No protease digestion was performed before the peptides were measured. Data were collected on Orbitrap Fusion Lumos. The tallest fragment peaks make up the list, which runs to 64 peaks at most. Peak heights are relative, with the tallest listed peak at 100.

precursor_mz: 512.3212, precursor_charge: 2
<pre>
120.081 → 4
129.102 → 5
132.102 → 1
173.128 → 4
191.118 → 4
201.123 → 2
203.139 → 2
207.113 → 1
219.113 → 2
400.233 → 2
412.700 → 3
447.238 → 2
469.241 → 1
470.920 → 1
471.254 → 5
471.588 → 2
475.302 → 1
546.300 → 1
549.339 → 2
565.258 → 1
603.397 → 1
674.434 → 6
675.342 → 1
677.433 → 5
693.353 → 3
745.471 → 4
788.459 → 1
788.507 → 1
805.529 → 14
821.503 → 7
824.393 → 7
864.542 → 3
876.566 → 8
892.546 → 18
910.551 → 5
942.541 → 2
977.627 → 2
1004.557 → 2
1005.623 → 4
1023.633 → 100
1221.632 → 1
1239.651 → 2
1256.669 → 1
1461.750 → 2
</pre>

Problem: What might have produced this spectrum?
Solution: FAKKKAFAL 99%

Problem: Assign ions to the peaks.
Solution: 120.081 imm. F; 132.102 y1; 191.118 a2; 203.139 y2; 219.113 b2; 475.302 b4; 549.339 y5; 603.397 b5; 674.434 b6; 677.433 y6; 788.507 y7-NH3; 805.529 y7; 821.503 b7; 864.542 a8; 876.566 y8; 892.546 b8; 1023.633 precursor

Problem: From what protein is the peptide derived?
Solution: Thiosulfate sulfurtransferase/rhodanese-like domain-containing protein 2 (TSTD2, Q5T7W7), residues 51 to 59.

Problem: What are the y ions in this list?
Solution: y1, y2, y5, y6, y7 and y8.